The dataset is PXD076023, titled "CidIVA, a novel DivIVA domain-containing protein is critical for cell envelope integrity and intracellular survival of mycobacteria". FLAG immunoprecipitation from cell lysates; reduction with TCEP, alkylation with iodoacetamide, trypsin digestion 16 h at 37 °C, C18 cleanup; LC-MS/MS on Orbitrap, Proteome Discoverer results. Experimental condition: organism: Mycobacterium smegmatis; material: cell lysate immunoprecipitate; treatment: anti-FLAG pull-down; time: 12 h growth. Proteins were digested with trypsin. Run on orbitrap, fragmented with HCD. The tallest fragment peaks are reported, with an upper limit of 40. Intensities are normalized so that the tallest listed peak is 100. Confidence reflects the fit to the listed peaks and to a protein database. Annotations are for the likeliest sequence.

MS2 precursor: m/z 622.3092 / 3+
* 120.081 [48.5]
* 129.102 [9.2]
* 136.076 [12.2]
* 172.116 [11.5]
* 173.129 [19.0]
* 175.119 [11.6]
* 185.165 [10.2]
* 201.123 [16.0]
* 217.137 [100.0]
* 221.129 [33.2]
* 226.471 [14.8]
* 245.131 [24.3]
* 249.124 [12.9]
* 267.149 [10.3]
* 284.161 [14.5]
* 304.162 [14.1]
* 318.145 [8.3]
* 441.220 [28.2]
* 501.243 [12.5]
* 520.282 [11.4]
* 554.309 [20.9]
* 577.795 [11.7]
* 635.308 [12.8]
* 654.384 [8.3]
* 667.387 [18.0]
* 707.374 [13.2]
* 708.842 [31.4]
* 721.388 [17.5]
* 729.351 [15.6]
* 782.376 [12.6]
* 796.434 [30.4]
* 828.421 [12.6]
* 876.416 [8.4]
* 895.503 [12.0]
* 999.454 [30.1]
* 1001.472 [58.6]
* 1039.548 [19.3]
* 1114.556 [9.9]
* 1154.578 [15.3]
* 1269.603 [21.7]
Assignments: {"y1 +R": 175.119, "y2 +E": 304.162, "y3 +H": 441.220, "y4 +L": 554.309, "y5 +L": 667.387, "y6 +E": 796.434, "y7 +V": 895.503, "y9 +GS": 1039.548, "y9^2": 520.282, "y10 +D": 1154.578, "y10^2": 577.795, "y11 +D": 1269.603, "y11^2": 635.308, "y12^2 +F": 708.842, "y13^2 +F": 782.376, "y15^2 +ST": 876.416, "b2 +LS": 201.123, "b3-H2O": 284.161, "a2": 173.129, "internal-TF-CO": 221.129, "internal-TF": 249.124, "immonium F": 120.081}
Candidates, best first:
1. LSTFFDDGSVELLHER [99%]
Mods: none; Calculated monoisotopic mass: 1863.9003 Da; Error: +2.9 ppm; Bonds covered: 14 of 15; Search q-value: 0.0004; Measured neutral mass: 1863.906 Da; Residues the ladder does not order: G8-S9